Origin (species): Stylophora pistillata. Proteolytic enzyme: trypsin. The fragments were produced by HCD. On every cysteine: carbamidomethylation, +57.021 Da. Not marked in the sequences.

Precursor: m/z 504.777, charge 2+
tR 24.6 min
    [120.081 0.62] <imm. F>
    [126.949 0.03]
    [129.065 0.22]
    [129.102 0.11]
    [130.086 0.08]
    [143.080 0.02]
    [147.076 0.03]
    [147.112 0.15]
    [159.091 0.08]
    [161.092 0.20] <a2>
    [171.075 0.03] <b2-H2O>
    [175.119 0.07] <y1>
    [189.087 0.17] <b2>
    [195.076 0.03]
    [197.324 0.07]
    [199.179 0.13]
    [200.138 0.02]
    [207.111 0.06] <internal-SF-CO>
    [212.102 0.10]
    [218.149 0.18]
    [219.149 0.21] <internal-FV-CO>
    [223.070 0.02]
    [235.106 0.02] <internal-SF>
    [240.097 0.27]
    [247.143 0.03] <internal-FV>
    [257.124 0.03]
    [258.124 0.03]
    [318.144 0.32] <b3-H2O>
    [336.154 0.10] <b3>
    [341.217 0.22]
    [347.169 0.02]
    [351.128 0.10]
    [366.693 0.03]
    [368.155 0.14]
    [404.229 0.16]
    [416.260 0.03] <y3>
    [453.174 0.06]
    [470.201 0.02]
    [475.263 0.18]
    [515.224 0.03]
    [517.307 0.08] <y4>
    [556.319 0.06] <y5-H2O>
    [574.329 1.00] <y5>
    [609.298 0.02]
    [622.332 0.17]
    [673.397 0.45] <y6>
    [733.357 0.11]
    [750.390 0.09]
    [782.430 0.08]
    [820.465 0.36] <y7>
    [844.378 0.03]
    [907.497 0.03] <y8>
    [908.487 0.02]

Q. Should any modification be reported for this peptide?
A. Modifications to report: none.

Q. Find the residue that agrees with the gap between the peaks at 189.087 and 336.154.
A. The observed gap, 147.067, agrees with the residue mass of phenylalanine (F), 147.068.

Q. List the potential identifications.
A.
  TSFVGTLQR: confident